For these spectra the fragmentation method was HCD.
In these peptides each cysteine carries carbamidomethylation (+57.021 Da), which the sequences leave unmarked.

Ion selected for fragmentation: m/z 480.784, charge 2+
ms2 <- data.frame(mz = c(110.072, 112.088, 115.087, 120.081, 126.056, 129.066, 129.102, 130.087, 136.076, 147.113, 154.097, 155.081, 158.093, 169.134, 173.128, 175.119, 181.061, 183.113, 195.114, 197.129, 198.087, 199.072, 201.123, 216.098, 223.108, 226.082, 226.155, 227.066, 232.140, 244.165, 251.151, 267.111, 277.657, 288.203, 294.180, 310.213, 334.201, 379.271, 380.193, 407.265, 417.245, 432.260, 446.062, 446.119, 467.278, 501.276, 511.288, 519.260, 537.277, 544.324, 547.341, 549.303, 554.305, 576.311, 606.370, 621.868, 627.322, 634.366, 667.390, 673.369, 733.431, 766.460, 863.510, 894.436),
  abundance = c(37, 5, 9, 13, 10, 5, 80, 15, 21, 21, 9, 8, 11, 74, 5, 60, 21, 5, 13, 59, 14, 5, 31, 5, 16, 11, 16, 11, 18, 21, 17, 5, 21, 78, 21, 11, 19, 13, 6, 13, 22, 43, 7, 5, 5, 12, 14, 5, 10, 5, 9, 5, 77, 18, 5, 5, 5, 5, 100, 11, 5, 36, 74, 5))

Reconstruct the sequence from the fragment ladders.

For the precursor at m/z 480.784 in charge state 2+, the neutral mass is 959.553 Da.

y series | from C-terminus | start H2O + H+ (19.018):
y1 175.119: +156.101 = R
y2 288.203: +113.084 = L/I
y3 417.245: +129.042 = E
y4 554.305: +137.060 = H
y5 667.390: +113.085 = L/I
y6 766.460: +99.070 = V
y7 863.510: +97.050 = P
What is left from the last y ion to MH+: 97.05 = P

b ions in order from the N-terminus, measured from a proton (1.007):
b2 195.114: +194.107 = perhaps P + P
b3 294.180: +99.066 = V
b4 407.265: +113.085 = L/I
b5 544.324: +137.059 = H
b6 673.369: +129.045 = E
What is left from the last b ion to MH+ less water: 269.18 = a mass that would fit L/I + R

Answer: the peptide is PPVIHELR, with calculated mass 959.555 Da. Caveat: nothing in these steps tells L from I.

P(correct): 0.99
Assignments: 667.390 = y_5, 288.203 = y_2, 554.305 = y_4, 863.510 = y_7, 169.134 = internal PV-CO, 175.119 = y_1, 197.129 = internal PV, 432.260 = y_7^2, 110.072 = immonium H, 766.460 = y_6, 417.245 = y_3, 294.180 = b_3, 277.657 = y_4^2, 334.201 = y_5^2, 576.311 = internal PVIHE, 251.151 = internal IH, 407.265 = b_4, 379.271 = a_4, 195.114 = b_2, 673.369 = b_6, 158.093 = y_1-NH3, 310.213 = internal PVI, 537.277 = y_4-NH3, 380.193 = internal IHE, 267.111 = internal HE, 544.324 = b_5, 112.088 = immonium R-NH3